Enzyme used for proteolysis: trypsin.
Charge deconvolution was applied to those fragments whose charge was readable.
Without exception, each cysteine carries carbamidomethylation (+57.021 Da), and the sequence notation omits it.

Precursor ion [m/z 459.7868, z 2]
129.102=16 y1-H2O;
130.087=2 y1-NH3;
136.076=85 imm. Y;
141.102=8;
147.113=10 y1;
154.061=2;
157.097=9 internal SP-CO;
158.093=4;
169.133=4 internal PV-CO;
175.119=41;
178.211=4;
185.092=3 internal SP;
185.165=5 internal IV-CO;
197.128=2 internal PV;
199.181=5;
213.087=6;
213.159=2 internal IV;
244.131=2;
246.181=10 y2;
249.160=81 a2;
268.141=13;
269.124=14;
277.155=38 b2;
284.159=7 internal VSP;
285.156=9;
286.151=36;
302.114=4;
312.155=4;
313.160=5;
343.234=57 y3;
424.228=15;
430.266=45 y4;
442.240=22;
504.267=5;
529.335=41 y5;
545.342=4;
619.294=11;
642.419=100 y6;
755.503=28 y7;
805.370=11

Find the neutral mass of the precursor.
By the relation M = (m/z − 1.00728) × 2, M is 917.559 Da.

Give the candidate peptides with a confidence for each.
{"YLIVSPVK": "very high, 99%"}

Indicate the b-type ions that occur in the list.
b2.

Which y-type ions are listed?
y1, y2, y3, y4, y5, y6 and y7.

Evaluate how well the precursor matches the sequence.
The deviation from the calculated m/z of 459.7866 is +0.5 ppm.

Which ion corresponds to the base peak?
The peak at m/z 642.419 belongs to y6, i.e. the last 6 residues (IVSPVK), charge 1+.